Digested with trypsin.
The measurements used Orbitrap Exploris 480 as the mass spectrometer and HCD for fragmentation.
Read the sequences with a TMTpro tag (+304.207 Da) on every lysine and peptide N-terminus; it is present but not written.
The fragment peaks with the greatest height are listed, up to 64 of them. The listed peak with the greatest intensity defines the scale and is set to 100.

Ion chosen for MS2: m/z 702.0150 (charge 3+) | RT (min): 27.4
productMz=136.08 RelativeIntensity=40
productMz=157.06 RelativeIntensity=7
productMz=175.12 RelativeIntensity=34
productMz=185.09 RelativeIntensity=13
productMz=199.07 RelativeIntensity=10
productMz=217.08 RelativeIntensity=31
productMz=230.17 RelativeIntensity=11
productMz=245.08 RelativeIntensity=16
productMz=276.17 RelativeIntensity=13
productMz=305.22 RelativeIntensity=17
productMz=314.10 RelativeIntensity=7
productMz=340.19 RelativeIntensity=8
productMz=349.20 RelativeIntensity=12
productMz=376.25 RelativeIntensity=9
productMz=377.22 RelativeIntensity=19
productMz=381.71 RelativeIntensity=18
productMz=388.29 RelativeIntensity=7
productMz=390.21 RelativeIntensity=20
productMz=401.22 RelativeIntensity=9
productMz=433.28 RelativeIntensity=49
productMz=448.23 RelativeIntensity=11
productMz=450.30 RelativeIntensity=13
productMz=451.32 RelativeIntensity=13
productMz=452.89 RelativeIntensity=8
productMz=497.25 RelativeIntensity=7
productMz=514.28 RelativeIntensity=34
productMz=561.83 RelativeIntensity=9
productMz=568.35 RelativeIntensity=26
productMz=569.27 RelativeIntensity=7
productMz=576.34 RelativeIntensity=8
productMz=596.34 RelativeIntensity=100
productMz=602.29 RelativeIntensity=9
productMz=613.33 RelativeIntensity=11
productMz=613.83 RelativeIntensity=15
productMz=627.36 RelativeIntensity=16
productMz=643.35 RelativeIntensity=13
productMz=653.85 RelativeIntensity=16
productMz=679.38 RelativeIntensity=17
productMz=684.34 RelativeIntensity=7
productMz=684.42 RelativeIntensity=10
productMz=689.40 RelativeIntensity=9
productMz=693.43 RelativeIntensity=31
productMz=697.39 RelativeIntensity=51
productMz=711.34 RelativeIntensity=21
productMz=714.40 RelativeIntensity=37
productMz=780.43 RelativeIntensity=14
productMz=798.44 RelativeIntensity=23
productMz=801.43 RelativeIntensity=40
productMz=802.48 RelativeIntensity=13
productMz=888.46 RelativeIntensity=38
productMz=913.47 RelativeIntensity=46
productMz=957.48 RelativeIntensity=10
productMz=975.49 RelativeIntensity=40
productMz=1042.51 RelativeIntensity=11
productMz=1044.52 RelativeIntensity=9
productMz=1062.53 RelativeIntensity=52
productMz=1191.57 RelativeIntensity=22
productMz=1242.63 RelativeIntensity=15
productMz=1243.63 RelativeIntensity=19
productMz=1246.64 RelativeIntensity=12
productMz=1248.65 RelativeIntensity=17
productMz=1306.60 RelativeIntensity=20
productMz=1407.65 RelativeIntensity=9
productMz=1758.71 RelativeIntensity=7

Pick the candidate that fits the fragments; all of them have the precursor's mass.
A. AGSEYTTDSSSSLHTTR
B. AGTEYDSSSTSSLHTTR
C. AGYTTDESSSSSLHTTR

C
The counts of b and y ions that match are 14 for A, 10 for B and 21 for C.

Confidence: high, 99%
Fragment annotation:
- 596.34: b3
- 1062.53: y10
- 697.39: b4
- 433.28: b2
- 913.47: b6
- 801.43: y7
- 975.49: y9
- 136.08: imm Y
- 888.46: y8
- 714.40: y6
- 175.12: y1
- 514.28: y4
- 217.08: internal TD
- 568.35: a3
- 798.44: b5
- 1191.57: y11
- 1306.60: y12
- 377.22: y3
- 305.22: intact tag
- 679.38: b4-18
- 245.08: internal DE
- 627.36: y5
- 780.43: b5-18
- 276.17: y2
- 1042.51: b7
- 199.07: internal TD-18
- 957.48: y9-18
- 401.22: y7(2+)
- 1044.52: y10-18
- 376.25: b1
- 1407.65: y13
- 497.25: y4-17